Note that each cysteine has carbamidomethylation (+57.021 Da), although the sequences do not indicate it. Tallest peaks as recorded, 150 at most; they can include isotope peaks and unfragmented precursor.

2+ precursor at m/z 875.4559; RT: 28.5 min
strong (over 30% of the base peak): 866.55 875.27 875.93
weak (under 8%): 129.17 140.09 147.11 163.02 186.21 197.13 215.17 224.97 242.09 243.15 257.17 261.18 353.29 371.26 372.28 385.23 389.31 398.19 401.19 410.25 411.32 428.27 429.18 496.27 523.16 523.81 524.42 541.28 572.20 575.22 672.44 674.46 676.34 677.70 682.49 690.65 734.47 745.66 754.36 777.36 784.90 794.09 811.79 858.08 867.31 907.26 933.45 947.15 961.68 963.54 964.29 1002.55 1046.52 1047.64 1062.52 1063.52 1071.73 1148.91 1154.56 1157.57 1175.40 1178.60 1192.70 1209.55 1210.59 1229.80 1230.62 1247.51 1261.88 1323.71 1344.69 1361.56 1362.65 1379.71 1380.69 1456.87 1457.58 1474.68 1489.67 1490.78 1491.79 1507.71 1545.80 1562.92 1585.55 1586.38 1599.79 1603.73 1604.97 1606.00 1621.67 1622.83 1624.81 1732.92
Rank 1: EIQGLFEEKTADKNK
Confidence in the match: near certain, 99%
PTMs: none
Molecular formula: C76H124N20O27
Precursor error: +1.6 ppm
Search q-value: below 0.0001
Taxon: Mus musculus
Measured neutral mass: 1748.897 Da
Stretches of unproven order: E1-I2, E8-K9, A11-D12
Interpreted peaks: y(1)-H2O at 129.17; y(1) at 147.11; a(2) at 215.17; b(2)-H2O at 224.97; y(2) at 261.18; b(3)-H2O at 353.29; y(3) at 389.31; b(4)-H2O at 410.25; b(4) at 428.27; b(5) at 541.28; y(5) at 575.22; y(6) at 676.34; y(13) 2+ at 754.36; p-H2O 2+ at 866.55; y(8) at 933.45; a(9) at 1046.52; y(9) at 1062.52; y(9) isotope at 1063.52; b(10)-H2O at 1157.57; y(10) at 1209.55; y(10) isotope at 1210.59; b(12) at 1361.56; y(12) at 1379.71; y(12) isotope at 1380.69

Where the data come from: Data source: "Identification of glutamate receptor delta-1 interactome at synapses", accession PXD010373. The sample originates from Mus musculus. Recorded for this sample: strain: Swiss; material: brain synaptic membrane fraction; time: postnatal day 15; extract: immunoprecipitation, on-bead tryptic digest. The proteins were cleaved with trypsin. MS instrument: Orbitrap Fusion Lumos | fragmentation: HCD. Fragment tolerance: 0.5 m/z.